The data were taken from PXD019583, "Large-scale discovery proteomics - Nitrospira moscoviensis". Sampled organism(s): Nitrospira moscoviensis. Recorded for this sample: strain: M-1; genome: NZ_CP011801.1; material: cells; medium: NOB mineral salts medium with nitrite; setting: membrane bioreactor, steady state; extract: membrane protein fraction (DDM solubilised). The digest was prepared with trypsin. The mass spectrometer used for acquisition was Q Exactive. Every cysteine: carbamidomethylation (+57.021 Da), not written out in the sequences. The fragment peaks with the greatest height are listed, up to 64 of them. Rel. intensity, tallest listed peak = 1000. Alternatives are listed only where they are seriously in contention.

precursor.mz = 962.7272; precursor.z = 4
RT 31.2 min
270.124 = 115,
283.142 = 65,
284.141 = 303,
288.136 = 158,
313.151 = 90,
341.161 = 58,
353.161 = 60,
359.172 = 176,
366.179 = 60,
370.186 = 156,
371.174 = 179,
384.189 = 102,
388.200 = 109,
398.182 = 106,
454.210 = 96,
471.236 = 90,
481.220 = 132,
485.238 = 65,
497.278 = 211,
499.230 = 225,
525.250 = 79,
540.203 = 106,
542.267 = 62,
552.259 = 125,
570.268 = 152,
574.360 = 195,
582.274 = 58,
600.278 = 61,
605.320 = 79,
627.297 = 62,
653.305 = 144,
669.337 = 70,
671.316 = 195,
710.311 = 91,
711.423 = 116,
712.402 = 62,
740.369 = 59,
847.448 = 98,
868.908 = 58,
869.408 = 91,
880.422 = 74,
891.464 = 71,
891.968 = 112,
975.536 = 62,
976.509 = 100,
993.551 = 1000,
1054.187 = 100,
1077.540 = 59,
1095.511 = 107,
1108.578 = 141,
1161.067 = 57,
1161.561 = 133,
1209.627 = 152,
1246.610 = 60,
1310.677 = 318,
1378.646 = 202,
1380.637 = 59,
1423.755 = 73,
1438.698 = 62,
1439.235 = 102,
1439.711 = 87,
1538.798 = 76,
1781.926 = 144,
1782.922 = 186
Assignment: AGTWTATPWSGAGLAVHTGEDPFNITTDPNAHGKEIK - 45%; else AGTWTATPWSGAGIAVHTGEDPFNITTDPNAHGKEIK - 45%
The sequence fits with Ile and with Leu.
Marked peaks under the best match:
270.124 = 115 (internal-TW-H2O),
283.142 = 65 (internal-PNA),
284.141 = 303 (internal-PW),
288.136 = 158 (internal-TW),
313.151 = 90 (none),
341.161 = 58 (internal-WTA-H2O),
353.161 = 60 (internal-PWS-H2O),
359.172 = 176 (internal-WTA),
366.179 = 60 (none),
370.186 = 156 (none),
371.174 = 179 (internal-PWS),
384.189 = 102 (none),
388.200 = 109 (none),
398.182 = 106 (b(4)-H2O),
454.210 = 96 (none),
471.236 = 90 (none),
481.220 = 132 (none),
485.238 = 65 (none),
497.278 = 211 (y(9)++),
499.230 = 225 (b(5)-H2O),
525.250 = 79 (none),
540.203 = 106 (none),
542.267 = 62 (none),
552.259 = 125 (none),
570.268 = 152 (b(6)-H2O),
574.360 = 195 (y(5)),
582.274 = 58 (none),
600.278 = 61 (none),
605.320 = 79 (y(11)++),
627.297 = 62 (none),
653.305 = 144 (none),
669.337 = 70 (none),
671.316 = 195 (b(7)-H2O),
710.311 = 91 (none),
711.423 = 116 (y(6)),
712.402 = 62 (none),
740.369 = 59 (none),
847.448 = 98 (none),
868.908 = 58 (none),
869.408 = 91 (none),
880.422 = 74 (none),
891.464 = 71 (y(16)++),
891.968 = 112 (y(16)++ isotope),
975.536 = 62 (y(9)-H2O),
976.509 = 100 (none),
993.551 = 1000 (y(9)),
1054.187 = 100 (none),
1077.540 = 59 (none),
1095.511 = 107 (none),
1108.578 = 141 (y(10)),
1161.067 = 57 (y(21)++),
1161.561 = 133 (y(21)++ isotope),
1209.627 = 152 (y(11)),
1246.610 = 60 (none),
1310.677 = 318 (y(12)),
1378.646 = 202 (none),
1380.637 = 59 (none),
1423.755 = 73 (y(13)),
1438.698 = 62 (none),
1439.235 = 102 (none),
1439.711 = 87 (none),
1538.798 = 76 (none),
1781.926 = 144 (y(16)),
1782.922 = 186 (y(16) isotope)